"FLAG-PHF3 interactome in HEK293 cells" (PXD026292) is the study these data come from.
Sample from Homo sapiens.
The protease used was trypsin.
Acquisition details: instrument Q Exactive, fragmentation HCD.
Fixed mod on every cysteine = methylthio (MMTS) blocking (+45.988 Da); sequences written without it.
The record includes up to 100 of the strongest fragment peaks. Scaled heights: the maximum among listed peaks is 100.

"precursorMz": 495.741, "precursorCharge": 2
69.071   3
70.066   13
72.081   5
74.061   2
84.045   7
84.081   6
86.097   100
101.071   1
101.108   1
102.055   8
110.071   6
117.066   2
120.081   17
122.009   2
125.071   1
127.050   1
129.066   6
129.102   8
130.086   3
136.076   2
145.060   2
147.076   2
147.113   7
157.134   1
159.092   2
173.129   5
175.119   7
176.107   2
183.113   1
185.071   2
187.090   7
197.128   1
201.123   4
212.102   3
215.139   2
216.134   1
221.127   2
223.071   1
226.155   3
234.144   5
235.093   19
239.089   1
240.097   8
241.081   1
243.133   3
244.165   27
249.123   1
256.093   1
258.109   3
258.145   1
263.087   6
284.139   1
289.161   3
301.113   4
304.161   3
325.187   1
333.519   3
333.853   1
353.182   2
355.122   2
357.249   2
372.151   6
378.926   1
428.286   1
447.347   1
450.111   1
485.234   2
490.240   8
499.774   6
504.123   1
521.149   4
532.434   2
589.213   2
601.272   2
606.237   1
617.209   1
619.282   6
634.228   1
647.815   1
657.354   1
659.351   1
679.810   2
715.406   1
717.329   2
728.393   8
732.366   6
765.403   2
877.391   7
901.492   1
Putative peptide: ICANDAIPK
Conf.: high, 99%
Next best: none found
Molecular formula: C41H71N11O13S2; Calculated monoisotopic mass: 989.4674 Da; Share of listed intensity explained: 53%; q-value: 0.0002; Species: Homo sapiens
Ions assigned: 70.066 [imm. P]; 84.081 [imm. K-NH3]; 86.097 [imm. L/I]; 101.108 [imm. K]; 129.102 [y(1)-H2O]; 130.086 [y(1)-NH3]; 147.113 [y(1)]; 226.155 [y(2)-H2O]; 235.093 [a(2)]; 244.165 [y(2)]; 263.087 [b(2)]; 301.113 [int(AND)]; 357.249 [y(3)]; 372.151 [int(ANDA)]; 428.286 [y(4)]; 450.111 [int(CAND)]; 606.237 [a(6)]; 617.209 [b(6)-NH3]; 634.228 [b(6)]; 657.354 [y(6)]; 728.393 [y(7)]; 877.391 [y(8)]